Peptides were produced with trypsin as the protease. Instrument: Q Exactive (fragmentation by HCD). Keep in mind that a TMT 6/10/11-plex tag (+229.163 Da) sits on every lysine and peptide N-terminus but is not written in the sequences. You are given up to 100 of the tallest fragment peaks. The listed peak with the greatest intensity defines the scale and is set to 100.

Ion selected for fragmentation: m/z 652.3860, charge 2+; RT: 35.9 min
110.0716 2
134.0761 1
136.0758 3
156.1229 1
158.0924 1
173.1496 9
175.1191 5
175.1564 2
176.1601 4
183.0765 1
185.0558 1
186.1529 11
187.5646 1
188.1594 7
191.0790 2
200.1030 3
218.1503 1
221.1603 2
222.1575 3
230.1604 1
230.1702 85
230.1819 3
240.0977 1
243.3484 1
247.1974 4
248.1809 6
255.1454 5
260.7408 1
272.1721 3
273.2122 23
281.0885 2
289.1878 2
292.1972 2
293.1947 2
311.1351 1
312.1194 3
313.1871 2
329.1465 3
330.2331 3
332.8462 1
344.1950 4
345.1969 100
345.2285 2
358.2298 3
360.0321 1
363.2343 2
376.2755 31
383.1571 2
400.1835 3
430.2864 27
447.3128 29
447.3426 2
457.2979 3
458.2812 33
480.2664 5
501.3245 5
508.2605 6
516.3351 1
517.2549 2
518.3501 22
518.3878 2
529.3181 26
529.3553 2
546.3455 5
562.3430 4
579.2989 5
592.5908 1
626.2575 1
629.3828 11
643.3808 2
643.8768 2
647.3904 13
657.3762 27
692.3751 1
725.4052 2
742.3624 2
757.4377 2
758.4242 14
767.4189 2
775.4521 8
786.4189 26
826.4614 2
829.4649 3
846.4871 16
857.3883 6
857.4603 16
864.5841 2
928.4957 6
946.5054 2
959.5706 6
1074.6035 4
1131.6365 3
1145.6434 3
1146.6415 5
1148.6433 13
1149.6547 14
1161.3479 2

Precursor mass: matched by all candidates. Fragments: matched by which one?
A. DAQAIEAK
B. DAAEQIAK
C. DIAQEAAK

Candidate C. Matching b and y ions: 7 for A, 6 for B and 14 for C.

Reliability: 99%
Fragment assignments: AQ internal 200.1030, cleaved tag 230.1702, AQE-H2O internal 311.1351, IAQ internal 313.1871, AQE internal 329.1465, b1 345.1969, y1 376.2755, AQEA internal 400.1835, a2 430.2864, y2 447.3128, b2 458.2812, a3 501.3245, y3 518.3501, b3 529.3181, y4-H2O 629.3828, parent-H2O++ 643.3808, parent-NH3++ 643.8768, y4 647.3904, b4 657.3762, y5-H2O 757.4377, y5-NH3 758.4242, y5 775.4521, b5 786.4189, y6-NH3 829.4649, y6 846.4871, b6 857.4603, b7 928.4957, y7 959.5706
Likely also present: DYAYDAK (2+), giving b2 508.2605, y3 562.3430, b3 579.2989, y4 725.4052, b4 742.3624, b5 857.3883